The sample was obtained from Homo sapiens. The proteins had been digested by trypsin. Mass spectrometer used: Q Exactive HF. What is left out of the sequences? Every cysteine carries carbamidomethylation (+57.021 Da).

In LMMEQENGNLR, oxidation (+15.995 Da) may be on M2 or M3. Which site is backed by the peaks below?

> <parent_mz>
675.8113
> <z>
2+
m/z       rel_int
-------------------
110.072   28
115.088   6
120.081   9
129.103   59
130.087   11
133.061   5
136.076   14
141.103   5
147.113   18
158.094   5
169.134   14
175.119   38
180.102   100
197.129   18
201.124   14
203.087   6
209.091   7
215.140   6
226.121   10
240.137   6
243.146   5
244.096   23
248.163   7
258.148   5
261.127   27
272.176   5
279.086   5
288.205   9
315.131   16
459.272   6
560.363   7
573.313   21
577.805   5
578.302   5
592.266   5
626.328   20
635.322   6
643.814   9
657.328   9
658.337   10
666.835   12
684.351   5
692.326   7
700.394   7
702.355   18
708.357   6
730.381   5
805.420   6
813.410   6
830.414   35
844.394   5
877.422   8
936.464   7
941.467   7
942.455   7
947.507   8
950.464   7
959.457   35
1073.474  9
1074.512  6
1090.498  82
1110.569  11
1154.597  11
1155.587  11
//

The position is M2, as in LM[+15.9949]MEQENGNLR. ion(s): b2 at 261.127 and y9 at 1090.498 | fits: M2 | does not fit: M3.

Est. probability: 0.99
Fragment assignments: y1-NH3 at 158.09, y1 at 175.12, b2-CH4SO at 197.13, b2 at 261.13, y2 at 288.21, y4 at 459.27, y5 at 573.31, parent-CH4SO^2+ at 643.81, y6-H2O at 684.35, y6 at 702.36, y7 at 830.41, y8 at 959.46, y9-NH3 at 1073.47, y9 at 1090.50